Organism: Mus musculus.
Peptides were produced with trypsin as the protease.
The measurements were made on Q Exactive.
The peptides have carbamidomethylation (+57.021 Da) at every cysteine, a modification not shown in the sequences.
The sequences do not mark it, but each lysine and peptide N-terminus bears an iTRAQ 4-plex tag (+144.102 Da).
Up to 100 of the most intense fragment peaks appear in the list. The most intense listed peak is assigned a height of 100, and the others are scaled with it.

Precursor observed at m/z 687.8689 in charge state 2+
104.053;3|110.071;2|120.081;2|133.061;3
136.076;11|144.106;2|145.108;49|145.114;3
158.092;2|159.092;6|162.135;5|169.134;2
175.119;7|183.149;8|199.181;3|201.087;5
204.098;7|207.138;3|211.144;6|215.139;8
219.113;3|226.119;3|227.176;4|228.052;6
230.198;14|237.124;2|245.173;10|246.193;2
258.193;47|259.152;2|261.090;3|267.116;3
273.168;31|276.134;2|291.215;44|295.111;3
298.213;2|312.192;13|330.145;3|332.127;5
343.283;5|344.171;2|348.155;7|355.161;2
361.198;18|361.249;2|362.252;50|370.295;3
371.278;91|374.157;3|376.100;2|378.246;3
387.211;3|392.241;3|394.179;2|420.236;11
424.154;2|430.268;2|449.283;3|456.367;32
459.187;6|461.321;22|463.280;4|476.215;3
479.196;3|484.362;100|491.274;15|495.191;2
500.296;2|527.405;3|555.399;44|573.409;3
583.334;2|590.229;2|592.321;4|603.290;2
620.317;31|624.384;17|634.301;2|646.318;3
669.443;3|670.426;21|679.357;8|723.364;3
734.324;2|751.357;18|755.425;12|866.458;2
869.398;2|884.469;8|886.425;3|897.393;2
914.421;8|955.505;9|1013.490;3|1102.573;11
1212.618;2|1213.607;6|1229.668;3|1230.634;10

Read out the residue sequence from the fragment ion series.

The precursor at m/z 687.8689, charge 2+, has a neutral mass of 1373.723 Da.

From the C-terminus, the y series, with water plus one proton (19.018) as its origin:
y1 291.215: +272.197 = K(+144.10)
y2 362.252: +71.037 = A
y3 461.321: +99.069 = V
y4 624.384: +163.063 = Y
y5 755.425: +131.041 = M
y6 884.469: +129.044 = E
y7 955.505: +71.036 = A
y8 1102.573: +147.068 = F
What remains between the final y ion and the whole peptide (MH+)? 272.16 = Q with the terminal +144.10

b series, read from the N-terminus, beginning at a proton (1.007):
b1 273.168: +272.161 = Q with the terminal +144.10
b2 420.236: +147.068 = F
b3 491.274: +71.038 = A
b4 620.317: +129.043 = E
b5 751.357: +131.040 = M
b6 914.421: +163.064 = Y
b7 1013.490: +99.069 = V
Taking water and the last b ion from MH+ leaves 343.23 = a gap that could be A + K(+144.10)

The match is the peptide QFAEMYVAK. Its calculated mass is 1373.726 Da.

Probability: 99%
Ions assigned: y1+ 291.215, y2+ 362.252, y3+ 461.321, y4+ 624.384, y5+ 755.425, y6+ 884.469, y7+ 955.505, y8+ 1102.573, b1+ 273.168, b2+ 420.236, b3+ 491.274, b4+ 620.317, b5+ 751.357, b6+ 914.421, b7+ 1013.490, y6-H2O+ 866.458, b4-NH3+ 603.290, b5-NH3+ 734.324, b6-NH3+ 897.393, a1+ 245.173, a2+ 392.241, a3+ 463.280, a4+ 592.321, a5+ 723.364, a6+ 886.425, precursor-NH3++ 679.357, int. FAE-H2O 330.145, int. AEM 332.127, int. FAE 348.155, int. MYV 394.179, int. EMY 424.154, int. FAEM 479.196, int. AEMY 495.191, immonium M 104.053, immonium F 120.081, immonium Y 136.076, cleaved tag 145.108